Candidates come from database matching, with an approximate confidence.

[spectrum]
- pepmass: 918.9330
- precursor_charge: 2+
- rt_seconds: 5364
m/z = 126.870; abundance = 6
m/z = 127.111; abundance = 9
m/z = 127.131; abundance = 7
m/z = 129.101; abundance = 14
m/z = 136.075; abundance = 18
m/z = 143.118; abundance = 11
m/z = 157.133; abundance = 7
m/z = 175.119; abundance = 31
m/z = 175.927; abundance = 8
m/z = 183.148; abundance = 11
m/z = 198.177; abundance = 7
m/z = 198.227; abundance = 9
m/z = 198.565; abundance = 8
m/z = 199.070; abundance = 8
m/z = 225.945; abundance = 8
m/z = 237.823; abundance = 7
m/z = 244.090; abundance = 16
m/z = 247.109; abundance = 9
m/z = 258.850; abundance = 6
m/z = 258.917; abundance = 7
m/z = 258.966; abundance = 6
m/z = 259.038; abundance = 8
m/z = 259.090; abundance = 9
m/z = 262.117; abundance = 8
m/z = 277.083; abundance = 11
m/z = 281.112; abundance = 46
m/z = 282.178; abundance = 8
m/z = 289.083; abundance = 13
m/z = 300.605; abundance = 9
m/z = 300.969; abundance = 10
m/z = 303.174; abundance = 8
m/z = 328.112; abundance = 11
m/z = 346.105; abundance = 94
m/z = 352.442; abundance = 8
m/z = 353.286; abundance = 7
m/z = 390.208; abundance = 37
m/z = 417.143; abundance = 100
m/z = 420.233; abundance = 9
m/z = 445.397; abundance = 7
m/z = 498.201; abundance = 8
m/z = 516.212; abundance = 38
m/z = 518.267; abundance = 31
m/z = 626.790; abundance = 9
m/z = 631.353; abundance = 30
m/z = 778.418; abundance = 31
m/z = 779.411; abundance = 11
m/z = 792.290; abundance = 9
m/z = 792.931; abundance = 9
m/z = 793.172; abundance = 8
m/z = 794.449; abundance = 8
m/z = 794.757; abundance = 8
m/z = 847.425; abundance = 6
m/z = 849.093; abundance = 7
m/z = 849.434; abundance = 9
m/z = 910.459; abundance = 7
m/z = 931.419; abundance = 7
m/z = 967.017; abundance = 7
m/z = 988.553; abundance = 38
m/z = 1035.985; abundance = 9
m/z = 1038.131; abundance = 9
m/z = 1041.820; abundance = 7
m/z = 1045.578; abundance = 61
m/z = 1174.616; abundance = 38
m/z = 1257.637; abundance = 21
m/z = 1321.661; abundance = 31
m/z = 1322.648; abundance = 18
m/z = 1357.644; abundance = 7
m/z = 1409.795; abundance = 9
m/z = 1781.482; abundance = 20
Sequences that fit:
* (+42.01)-MDGAVM(+15.99)EGPLFLQSQR, confident, 99%
Modifications: acetylation on the N-terminus and oxidation on M6
Mass error: -1.7 ppm
Backbone bonds with an ion: 13 of 15
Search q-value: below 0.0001
Protein's organism: Homo sapiens
Measured neutral mass: 1835.851 Da
Stretches of unproven order: M1-D2, P9-L10
Assigned peaks: b4 = 417.143, b3 = 346.105, y9 = 1045.578, b5 = 516.212, y8 = 988.553, y10 = 1174.616, y3 = 390.208, y4 = 518.267, y1 = 175.119, y6 = 778.418, y11 = 1321.661, y5 = 631.353, internal DGA = 244.090, b2 = 289.083, internal M(+15.99)E = 277.083, b7 = 792.290, internal VM(+15.99) = 247.109, b5-H2O = 498.201, y2 = 303.174

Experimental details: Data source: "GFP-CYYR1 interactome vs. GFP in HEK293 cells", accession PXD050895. The sample is from Homo sapiens. The sample was digested using trypsin. Measured on Q Exactive HF-X (HCD).